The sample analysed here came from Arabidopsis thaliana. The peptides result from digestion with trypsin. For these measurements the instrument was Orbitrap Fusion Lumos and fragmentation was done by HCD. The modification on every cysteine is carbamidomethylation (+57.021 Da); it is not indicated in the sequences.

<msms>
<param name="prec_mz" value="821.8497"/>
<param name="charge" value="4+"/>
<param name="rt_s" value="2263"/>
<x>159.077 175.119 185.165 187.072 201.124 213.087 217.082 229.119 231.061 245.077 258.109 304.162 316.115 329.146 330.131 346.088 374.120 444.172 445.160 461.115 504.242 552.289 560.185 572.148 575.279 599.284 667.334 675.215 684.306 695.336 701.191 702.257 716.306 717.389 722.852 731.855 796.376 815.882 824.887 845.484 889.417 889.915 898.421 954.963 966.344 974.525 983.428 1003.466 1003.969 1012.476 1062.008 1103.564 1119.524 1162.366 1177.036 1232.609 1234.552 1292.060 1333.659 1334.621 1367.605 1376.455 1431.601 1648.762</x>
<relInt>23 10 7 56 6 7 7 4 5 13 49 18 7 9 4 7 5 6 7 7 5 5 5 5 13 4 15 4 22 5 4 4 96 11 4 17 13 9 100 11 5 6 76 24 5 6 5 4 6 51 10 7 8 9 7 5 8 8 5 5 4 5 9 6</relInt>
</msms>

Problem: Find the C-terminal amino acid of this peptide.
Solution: It is arginine (R).

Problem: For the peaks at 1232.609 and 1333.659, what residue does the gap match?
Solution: The gap comes to 101.050. The residue that fits is threonine (T), residue mass 101.048.

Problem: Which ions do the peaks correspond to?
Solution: 175.12: y1; 304.16: y2; 504.24: y4; 575.28: y5; 717.39: y6; 845.48: y7; 974.53: y8; 1103.56: y9; 552.29: y9²⁺; 1232.61: y10; 1333.66: y11; 667.33: y11²⁺; 731.86: y12²⁺; 796.38: y13²⁺; 1648.76: y14; 824.89: y14²⁺; 898.42: y15²⁺; 599.28: y15³⁺; 954.96: y16²⁺; 1012.48: y17²⁺; 1062.01: y18²⁺; 1119.52: y19²⁺; 1177.04: y20²⁺; 1234.55: y21²⁺; 1292.06: y22²⁺; 187.07: b2; 258.11: b3; 329.15: b4; 444.17: b5; 702.26: b7; 1162.37: b11; 1376.46: b13; 722.85: y12-H2O²⁺; 815.88: y14-H2O²⁺; 889.42: y15-H2O²⁺; 889.92: y15-NH3²⁺; 1003.47: y17-H2O²⁺; 1003.97: y17-NH3²⁺; 159.08: a2; 201.12: internal DL-CO; 217.08: internal DE-CO; 229.12: internal DL; 231.06: internal DD; 245.08: internal DE; 316.12: internal ADE; 330.13: internal DDV; 346.09: internal DDD; 374.12: internal DEE; 445.16: internal ADEE; 461.12: internal DDDD

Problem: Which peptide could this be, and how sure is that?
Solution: DAAADEEDDDDVDLFGEETEEEKK(+14.02)AAEER
Confidence in the match: 85%
Not ruled out: another sequence or form, probability 15%

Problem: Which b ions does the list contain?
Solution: b2, b3, b4, b5, b7, b11 and b13.

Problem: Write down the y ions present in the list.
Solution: y1, y2, y4, y5, y6, y7, y8, y9, y10, y11, y12, y13, y14, y15, y16, y17, y18, y19, y20, y21 and y22.